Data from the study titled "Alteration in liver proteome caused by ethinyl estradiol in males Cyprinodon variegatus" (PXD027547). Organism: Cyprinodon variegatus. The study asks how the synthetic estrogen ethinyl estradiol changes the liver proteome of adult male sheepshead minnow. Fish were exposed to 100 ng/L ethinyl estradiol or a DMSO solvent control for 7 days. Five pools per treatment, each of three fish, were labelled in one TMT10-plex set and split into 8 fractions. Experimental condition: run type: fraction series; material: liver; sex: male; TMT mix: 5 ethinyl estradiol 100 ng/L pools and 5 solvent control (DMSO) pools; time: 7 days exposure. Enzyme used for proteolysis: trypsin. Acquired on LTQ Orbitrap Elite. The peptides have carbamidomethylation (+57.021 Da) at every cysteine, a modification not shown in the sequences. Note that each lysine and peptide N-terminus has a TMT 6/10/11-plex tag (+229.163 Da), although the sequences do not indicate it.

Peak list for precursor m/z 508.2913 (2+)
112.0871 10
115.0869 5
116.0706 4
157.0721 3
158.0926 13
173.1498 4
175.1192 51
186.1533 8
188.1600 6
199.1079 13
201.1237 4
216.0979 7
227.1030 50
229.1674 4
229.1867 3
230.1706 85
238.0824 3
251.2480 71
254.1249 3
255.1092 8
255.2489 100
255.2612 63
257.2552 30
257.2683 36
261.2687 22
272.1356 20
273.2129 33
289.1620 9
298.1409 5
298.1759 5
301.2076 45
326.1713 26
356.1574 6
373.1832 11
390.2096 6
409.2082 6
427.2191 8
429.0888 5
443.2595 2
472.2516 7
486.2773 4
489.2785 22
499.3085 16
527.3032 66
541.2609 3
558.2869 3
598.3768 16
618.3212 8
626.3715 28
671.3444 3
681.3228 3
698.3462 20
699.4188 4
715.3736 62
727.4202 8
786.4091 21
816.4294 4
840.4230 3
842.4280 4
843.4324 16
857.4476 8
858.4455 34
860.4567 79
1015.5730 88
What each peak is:
175.1192  y1
289.1620  y2
390.2096  y3
489.2785  y4
618.3212  y5
715.3736  y6
301.2076  b1
527.3032  b3
626.3715  b4
727.4202  b5
158.0926  y1-NH3
272.1356  y2-NH3
373.1832  y3-NH3
472.2516  y4-NH3
698.3462  y6-NH3
273.2129  a1
499.3085  a3
598.3768  a4
1015.5730  parent
326.1713  int. PEV
427.2191  int. PEVT
541.2609  int. PEVTN
112.0871  Imm-R-NH3
230.1706  cleaved tag
ID: APEVTNR (0.99)
Calculated mass: 1014.5661 Da | Mass error: +1.9 ppm | Explained intensity: 50% | Organism: Cyprinodon variegatus | Measured neutral mass: 1014.568 Da